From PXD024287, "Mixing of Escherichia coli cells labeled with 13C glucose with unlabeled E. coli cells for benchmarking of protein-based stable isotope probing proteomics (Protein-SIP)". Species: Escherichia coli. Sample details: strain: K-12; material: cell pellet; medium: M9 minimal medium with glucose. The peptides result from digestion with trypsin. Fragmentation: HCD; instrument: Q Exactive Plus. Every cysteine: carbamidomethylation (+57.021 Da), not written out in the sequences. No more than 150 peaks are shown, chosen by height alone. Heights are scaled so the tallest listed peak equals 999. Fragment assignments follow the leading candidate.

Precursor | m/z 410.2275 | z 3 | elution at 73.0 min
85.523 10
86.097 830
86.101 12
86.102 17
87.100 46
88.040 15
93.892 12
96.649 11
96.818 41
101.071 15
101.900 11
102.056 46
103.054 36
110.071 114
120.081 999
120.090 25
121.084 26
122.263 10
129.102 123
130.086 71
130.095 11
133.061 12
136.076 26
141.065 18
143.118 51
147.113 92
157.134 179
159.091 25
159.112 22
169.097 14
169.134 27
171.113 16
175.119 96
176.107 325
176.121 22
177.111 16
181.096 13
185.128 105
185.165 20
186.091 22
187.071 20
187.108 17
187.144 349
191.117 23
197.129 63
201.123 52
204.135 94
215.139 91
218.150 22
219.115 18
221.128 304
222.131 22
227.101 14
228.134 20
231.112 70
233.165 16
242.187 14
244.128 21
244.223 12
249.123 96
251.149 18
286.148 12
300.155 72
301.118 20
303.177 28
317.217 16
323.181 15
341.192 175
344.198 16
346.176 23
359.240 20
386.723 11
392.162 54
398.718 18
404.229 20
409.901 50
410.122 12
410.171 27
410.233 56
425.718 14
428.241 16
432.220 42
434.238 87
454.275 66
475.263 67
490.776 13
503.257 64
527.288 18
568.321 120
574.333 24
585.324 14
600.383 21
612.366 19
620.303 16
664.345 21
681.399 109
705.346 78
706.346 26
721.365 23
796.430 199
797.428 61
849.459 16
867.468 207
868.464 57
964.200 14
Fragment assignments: 147.113 = y1, 204.135 = y2, 341.192 = y3, 454.275 = y4, 568.321 = y5, 681.399 = y6, 796.430 = y7, 398.718 = y7++, 867.468 = y8, 434.238 = y8++, 490.776 = y9++, 249.123 = b2, 129.102 = y1-H2O, 130.086 = y1-NH3, 187.108 = y2-NH3, 323.181 = y3-H2O, 849.459 = y8-H2O, 425.718 = y8-NH3++, 231.112 = b2-H2O, 344.198 = b3-H2O, 221.128 = a2, 404.229 = p-H2O+++, 157.134 = internal-LA-CO, 185.128 = internal-LA, 187.071 = internal-AD, 187.144 = internal-TL-CO, 197.129 = internal-TL-H2O, 215.139 = internal-TL, 228.134 = internal-LN, 251.149 = internal-IH, 300.155 = internal-LAD, 86.097 = imm. L/I, 88.040 = imm. D, 110.071 = imm. H, 120.081 = imm. F, 87.100 = imm. L/I isotope, 121.084 = imm. F isotope, 222.131 = a2 isotope, 797.428 = y7 isotope, 868.464 = y8 isotope
Candidates:
1. FTLADLNIHGK 99%
Modifications: none
Chemical formula: C56H89N15O16
Error: -0.4 ppm
Share of listed intensity explained: 72%
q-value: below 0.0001
Taxon: Escherichia coli
Measured neutral mass: 1227.661 Da
Residues whose order the peaks leave open: F1-T2